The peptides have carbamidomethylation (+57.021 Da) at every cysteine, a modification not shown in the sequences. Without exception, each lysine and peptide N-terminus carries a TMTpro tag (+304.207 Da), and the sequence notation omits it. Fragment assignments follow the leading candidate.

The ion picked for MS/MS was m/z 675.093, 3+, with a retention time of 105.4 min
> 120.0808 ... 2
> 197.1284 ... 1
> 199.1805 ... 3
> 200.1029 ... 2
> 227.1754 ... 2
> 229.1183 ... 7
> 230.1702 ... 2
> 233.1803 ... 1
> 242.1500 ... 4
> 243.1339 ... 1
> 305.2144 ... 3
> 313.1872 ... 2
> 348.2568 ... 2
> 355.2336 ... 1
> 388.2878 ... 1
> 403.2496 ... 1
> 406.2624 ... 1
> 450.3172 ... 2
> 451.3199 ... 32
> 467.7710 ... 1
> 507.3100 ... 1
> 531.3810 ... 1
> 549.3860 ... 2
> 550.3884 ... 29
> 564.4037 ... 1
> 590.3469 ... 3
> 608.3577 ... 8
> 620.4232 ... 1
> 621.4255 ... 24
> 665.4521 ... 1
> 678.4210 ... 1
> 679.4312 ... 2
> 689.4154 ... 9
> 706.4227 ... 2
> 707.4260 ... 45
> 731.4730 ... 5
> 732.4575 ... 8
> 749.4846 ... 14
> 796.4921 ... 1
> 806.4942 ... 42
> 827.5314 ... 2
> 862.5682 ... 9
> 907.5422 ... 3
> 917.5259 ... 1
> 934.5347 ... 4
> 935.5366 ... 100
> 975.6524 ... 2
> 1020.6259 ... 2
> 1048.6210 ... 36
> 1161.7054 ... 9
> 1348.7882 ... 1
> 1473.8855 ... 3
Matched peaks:
* 451.3199 = y1+
* 550.3884 = y2+
* 621.4255 = y3+
* 749.4846 = y4+
* 862.5682 = y5+
* 975.6524 = y6+
* 406.2624 = b1+
* 507.3100 = b2+
* 608.3577 = b3+
* 707.4260 = b4+
* 806.4942 = b5+
* 935.5366 = b6+
* 1048.6210 = b7+
* 1161.7054 = b8+
* 1473.8855 = b11+
* 731.4730 = y4-H2O+
* 732.4575 = y4-NH3+
* 590.3469 = b3-H2O+
* 689.4154 = b4-H2O+
* 917.5259 = b6-H2O+
* 679.4312 = a4+
* 907.5422 = a6+
* 1020.6259 = a7+
* 199.1805 = int(II-CO)
* 200.1029 = int(QA)
* 227.1754 = int(II)
* 229.1183 = int(VE)
* 242.1500 = int(LQ)
* 243.1339 = int(EI)
* 313.1872 = int(LQA)
* 355.2336 = int(ILQ)
* 305.2144 = cleaved tag
Candidates, best first:
1. TTTVVEIILQAVK, very strong, 99%
Mods: only the fixed ones | Molecular formula: C80[13C]14H165N17[15N]4O26 | Calculated mass: 2022.2586 Da | Bond coverage: 12 of 12 | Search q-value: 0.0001 | Organism: Rattus norvegicus | Precursor neutral mass: 2022.257 Da

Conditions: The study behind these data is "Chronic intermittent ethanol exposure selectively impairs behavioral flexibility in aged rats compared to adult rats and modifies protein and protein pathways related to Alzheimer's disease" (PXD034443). The specimen is from Rattus norvegicus. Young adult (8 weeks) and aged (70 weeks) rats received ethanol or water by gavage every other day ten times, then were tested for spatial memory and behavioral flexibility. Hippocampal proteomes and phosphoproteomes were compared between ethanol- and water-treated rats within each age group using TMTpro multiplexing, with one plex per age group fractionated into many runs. Sample details: material: hippocampus; time: aged (70 weeks old at start); tmt mix: ethanol gavage and water gavage rats; fraction: 3. Cleaved with trypsin. The peptides were measured on Q Exactive HF.